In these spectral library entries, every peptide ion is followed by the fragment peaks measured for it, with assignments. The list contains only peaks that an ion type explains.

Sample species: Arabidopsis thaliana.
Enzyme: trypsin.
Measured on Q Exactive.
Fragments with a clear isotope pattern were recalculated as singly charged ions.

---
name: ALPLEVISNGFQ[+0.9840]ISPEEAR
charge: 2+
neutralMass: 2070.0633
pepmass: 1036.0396
peakList:
- [157.133, 4, "a2"]
- [175.118, 6, "y1"]
- [183.149, 15, "int(LP-CO)"]
- [185.128, 2, "b2"]
- [211.144, 19, "int(LP)"]
- [229.118, 1, "int(EV)"]
- [246.155, 9, "y2"]
- [282.181, 9, "b3"]
- [340.186, 51, "int(PLE)"]
- [375.197, 4, "y3"]
- [395.267, 3, "b4"]
- [439.254, 47, "int(PLEV)"]
- [453.270, 2, "int(LPLE)"]
- [506.297, 1, "b5-H2O"]
- [552.338, 17, "int(PLEVI)"]
- [584.264, 3, "y5-NH3"]
- [595.382, 7, "a6"]
- [601.293, 35, "y5"]
- [605.367, 2, "b6-H2O"]
- [623.375, 33, "b6"]
- [639.368, 3, "int(PLEVIS)"]
- [688.324, 51, "y6"]
- [708.462, 2, "a7"]
- [736.463, 7, "b7"]
- [801.409, 17, "y7"]
- [823.491, 1, "b8"]
- [912.445, 1, "y8-H2O"]
- [930.452, 18, "y8"]
- [935.467, 3, "y17-NH3²⁺"]
- [994.551, 2, "b10"]
- [1077.518, 14, "y9"]
- [1134.542, 38, "y10"]
- [1231.564, 3, "y11-NH3"]
- [1248.584, 33, "y11"]
- [1270.660, 3, "b12"]
- [1317.608, 2, "y12-H2O"]
- [1318.595, 6, "y12-NH3"]
- [1335.615, 100, "y12"]
- [1430.686, 1, "y13-H2O"]
- [1431.673, 6, "y13-NH3"]
- [1448.698, 68, "y13"]
- [1547.766, 28, "y14"]
- [1676.810, 19, "y15"]
- [1789.894, 3, "y16"]
- [1886.946, 12, "y17"]
Certainty: 99%